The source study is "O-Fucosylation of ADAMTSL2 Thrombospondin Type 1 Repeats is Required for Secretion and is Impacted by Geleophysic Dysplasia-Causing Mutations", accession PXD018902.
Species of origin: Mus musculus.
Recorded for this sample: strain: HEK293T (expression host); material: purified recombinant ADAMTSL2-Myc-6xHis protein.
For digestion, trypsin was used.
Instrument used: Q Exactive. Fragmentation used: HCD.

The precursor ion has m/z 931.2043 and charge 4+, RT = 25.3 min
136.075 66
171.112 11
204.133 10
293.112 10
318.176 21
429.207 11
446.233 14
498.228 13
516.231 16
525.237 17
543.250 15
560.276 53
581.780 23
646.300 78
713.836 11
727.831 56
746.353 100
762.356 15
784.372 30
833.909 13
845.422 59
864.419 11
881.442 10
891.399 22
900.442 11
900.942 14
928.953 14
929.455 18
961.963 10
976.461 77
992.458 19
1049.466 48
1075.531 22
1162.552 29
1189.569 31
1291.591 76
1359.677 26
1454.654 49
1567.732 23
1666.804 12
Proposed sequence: RPMDVYETGIEYIVAQGPTNQGLNVMVWNQNGK (confident, 99%)
Precursor mass error: -4.0 ppm
Observed mass: 3720.788 Da
Stretches of unproven order: R1-Y6, T8-G9, A15-Q16, P18-Q21, G22-L23, G32-K33
Interpreted peaks: immonium Y (136.075), int. GI (171.112), y2 (204.133), int. YE (293.112), y3 (318.176), y4-NH3 (429.207), y4 (446.233), int. PTNQG (498.228), b9-H2O 2+ (516.231), b9 2+ (525.237), y5-NH3 (543.250), y5 (560.276), b10 2+ (581.780), b11 2+ (646.300), b12 2+ (727.831), y6 (746.353), b6 (762.356), b13 2+ (784.372), b14 2+ (833.909), y7 (845.422), b7 (891.399), y16 2+ (900.442), y16 2+ isotope (900.942), y17 2+ (928.953), y17 2+ isotope (929.455), b17 2+ (961.963), y8 (976.461), b9 (1049.466), y9 (1075.531), b10 (1162.552), y10 (1189.569), b11 (1291.591), y12 (1359.677), b12 (1454.654), b13 (1567.732), b14 (1666.804)